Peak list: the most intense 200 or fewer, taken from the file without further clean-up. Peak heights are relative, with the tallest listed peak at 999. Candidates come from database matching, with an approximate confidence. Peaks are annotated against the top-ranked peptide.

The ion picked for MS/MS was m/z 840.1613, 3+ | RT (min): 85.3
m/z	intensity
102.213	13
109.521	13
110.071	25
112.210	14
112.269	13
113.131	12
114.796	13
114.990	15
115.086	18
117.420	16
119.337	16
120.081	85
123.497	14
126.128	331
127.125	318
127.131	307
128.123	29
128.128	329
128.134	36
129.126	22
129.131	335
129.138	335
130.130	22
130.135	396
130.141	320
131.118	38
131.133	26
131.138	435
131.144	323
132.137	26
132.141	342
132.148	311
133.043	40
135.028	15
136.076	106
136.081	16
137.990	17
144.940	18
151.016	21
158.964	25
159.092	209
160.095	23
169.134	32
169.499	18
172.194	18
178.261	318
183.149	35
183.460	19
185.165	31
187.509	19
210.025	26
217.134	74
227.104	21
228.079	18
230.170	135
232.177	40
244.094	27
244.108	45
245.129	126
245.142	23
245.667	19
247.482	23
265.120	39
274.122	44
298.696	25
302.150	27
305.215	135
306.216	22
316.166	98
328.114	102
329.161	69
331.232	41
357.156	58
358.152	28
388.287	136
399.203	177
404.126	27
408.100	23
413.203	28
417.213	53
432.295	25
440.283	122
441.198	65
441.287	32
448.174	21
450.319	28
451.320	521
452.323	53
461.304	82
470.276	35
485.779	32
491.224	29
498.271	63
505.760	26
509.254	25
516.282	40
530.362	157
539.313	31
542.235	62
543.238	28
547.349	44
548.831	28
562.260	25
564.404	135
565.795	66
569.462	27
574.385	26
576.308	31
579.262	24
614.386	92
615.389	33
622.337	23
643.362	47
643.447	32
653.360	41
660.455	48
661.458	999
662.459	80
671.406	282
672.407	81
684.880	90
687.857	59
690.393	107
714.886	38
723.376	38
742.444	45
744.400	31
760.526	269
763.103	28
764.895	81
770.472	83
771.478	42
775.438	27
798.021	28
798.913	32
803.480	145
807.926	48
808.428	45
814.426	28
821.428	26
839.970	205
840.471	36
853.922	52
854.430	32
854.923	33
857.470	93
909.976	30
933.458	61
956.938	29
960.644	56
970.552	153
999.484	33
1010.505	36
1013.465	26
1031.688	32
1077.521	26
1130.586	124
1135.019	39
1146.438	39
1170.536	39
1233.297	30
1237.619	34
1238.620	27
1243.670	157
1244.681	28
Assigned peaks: 120.081 immonium F, 126.128 tag reporter, 127.125 tag reporter, 127.131 tag reporter, 128.123 tag reporter, 128.128 tag reporter, 128.134 tag reporter, 129.126 tag reporter, 129.131 tag reporter, 129.138 tag reporter, 130.130 tag reporter, 130.135 tag reporter, 130.141 tag reporter, 131.133 tag reporter, 131.138 tag reporter, 131.144 tag reporter, 132.137 tag reporter, 132.141 tag reporter, 132.148 tag reporter, 133.043 immonium C(cam), 274.122 b2, 305.215 intact tag, 306.216 intact tag isotope, 316.166 int. PFA, 328.114 int. PDD, 331.232 y3^2+, 417.213 int. PFAT, 441.198 int. PDDL, 451.320 y1, 452.323 y1 isotope, 516.282 int. PFATV, 564.404 y2, 565.795 b7^2+, 622.337 b8^2+, 643.447 y3-H2O, 661.458 y3, 662.459 y3 isotope, 690.393 int. C[Carbamidomethyl]PK[TMTpro], 742.444 int. PK[TMTpro]PD, 744.400 b10^2+, 760.526 y4, 803.480 b4, 821.428 b12-H2O^2+, 857.470 int. PK[TMTpro]PDD, 960.644 y6, 970.552 int. PK[TMTpro]PDDL, 1031.688 y7, 1130.586 b7, 1243.670 b8, 1244.681 b8 isotope
Match: IC[Carbamidomethyl]PK[TMTpro]PDDLPFATVVPLK[TMTpro]
Match probability: 0.99
Mass error: +3.8 ppm
Cleavages seen: 10 of 16
Protein's organism: Mus musculus
Measured neutral mass: 2517.462 Da
Order not fixed by the main ion series: I1-C2, P3-K4, P5-D7, P9-F10, T12-V13

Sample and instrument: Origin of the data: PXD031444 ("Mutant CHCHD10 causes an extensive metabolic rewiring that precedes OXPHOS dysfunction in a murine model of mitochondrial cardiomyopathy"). organism=Mus musculus. The digestion used trypsin. Peptides were fragmented with HCD and the spectra were recorded on Orbitrap Fusion Lumos.